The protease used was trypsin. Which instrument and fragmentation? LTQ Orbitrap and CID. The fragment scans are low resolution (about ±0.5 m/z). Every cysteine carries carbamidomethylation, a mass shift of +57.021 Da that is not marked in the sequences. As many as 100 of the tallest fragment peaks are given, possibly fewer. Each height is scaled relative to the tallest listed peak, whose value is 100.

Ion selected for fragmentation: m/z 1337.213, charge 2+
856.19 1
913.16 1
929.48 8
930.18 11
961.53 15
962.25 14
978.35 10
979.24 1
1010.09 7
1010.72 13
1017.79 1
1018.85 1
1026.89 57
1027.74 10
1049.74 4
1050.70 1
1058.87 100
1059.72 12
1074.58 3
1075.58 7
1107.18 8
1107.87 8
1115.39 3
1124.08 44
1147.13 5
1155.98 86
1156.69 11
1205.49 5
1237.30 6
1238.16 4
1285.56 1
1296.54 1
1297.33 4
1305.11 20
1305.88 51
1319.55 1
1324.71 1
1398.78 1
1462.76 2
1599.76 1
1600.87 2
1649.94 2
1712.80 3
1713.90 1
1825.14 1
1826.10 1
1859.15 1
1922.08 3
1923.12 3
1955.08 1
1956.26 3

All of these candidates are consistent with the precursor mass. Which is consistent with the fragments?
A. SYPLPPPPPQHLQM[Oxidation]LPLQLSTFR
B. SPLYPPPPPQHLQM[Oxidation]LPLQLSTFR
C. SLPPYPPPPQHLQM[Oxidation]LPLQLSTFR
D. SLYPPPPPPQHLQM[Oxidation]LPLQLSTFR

SLYPPPPPPQHLQM[Oxidation]LPLQLSTFR, labeled D.

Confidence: 0.99
Fragment annotation: 961.53 (y8); 1922.08 (y16); 1010.09 (y17(2+)); 1058.87 (y18(2+)); 1107.18 (y19(2+)); 1155.98 (y20(2+)); 1237.30 (y21(2+)); 1324.71 (b12); 1712.80 (b15); 1049.74 (y18-18(2+)); 929.48 (b9-17); 1713.90 (b15 isotope)